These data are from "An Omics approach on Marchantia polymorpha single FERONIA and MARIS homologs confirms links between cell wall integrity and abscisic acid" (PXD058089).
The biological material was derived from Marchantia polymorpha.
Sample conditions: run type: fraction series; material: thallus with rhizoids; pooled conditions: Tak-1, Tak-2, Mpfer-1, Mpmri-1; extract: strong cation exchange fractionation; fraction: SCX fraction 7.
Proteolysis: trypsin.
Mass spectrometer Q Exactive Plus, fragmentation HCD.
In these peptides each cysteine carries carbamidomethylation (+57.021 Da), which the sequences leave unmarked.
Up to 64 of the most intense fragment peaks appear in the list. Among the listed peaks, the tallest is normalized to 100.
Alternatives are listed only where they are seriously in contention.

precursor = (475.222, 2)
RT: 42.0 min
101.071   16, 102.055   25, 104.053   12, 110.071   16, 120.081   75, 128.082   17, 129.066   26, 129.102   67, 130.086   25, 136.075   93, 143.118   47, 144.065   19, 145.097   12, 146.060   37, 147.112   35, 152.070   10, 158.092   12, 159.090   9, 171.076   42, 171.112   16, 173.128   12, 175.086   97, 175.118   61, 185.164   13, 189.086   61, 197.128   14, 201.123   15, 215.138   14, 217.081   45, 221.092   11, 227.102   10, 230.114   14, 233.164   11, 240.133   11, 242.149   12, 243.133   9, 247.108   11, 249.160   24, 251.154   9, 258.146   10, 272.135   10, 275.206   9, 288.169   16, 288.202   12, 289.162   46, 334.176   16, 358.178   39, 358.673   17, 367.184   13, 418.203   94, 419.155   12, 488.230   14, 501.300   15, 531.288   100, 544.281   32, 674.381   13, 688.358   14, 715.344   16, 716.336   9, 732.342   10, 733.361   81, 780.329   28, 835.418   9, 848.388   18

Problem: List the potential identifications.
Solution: TDW[Oxidation]IENR
Estimated confidence: 90%
Other possibilities: none found

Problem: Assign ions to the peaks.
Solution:
E immonium	102.055
y1-17	158.092
W immonium	159.090
y1	175.118
a2	189.086
b2	217.081
y2-17	272.135
y2	289.162
y5-18^2	358.178
y5-17^2	358.673
y5^2	367.184
y3	418.203
b3	419.155
y4	531.288
y5-18	715.344
y5-17	716.336
y5	733.361
y6	848.388